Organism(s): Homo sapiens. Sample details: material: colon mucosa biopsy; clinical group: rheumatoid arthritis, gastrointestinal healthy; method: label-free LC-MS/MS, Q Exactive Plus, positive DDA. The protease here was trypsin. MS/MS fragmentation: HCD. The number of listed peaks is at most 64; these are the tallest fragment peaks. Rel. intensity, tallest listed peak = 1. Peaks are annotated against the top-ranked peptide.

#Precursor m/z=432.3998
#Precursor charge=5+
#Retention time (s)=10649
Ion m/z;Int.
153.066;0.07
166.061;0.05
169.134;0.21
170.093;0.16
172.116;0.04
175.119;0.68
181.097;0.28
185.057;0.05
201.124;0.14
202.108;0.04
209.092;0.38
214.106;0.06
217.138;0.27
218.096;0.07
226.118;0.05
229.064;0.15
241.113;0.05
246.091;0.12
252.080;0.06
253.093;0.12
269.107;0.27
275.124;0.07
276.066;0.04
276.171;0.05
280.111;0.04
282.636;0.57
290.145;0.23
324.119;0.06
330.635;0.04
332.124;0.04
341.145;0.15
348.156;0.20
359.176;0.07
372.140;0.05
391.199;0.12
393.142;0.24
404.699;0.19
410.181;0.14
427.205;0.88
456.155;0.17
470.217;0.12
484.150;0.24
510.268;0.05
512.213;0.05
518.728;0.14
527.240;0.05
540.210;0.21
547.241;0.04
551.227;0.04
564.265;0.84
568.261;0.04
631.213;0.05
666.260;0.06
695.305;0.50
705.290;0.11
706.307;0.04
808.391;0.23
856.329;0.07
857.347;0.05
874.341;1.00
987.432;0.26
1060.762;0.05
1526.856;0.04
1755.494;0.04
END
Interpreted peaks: y1 at 175.119; b2-H2O at 209.092; y3(2+) at 214.106; int. NM-CO at 218.096; int. MH-CO at 241.113; int. NM at 246.091; int. HD at 253.093; int. MH at 269.107; int. HH at 275.124; int. DC[+57.0215] at 276.066; int. FK at 276.171; y4(2+) at 282.636; y2 at 290.145; b3-H2O at 324.119; y5(2+) at 348.156; int. NML at 359.176; int. FKD at 391.199; y6(2+) at 404.699; y3-NH3 at 410.181; y3 at 427.205; y7(2+) at 470.217; b4-H2O at 484.150; y8-NH3(2+) at 518.728; y8(2+) at 527.240; y4-NH3 at 547.241; int. DC[+57.0215]FK at 551.227; y4 at 564.265; y9-NH3(2+) at 568.261; b5-H2O at 631.213; y5 at 695.305; y6 at 808.391; b7-H2O at 874.341; b8-H2O at 987.432
Best hit: EPDC[+57.0215]FKDIVNMLMHHDR via the M+1 peak, 90%
Explained intensity: 72%
Order not fixed by the main ion series: E1-V9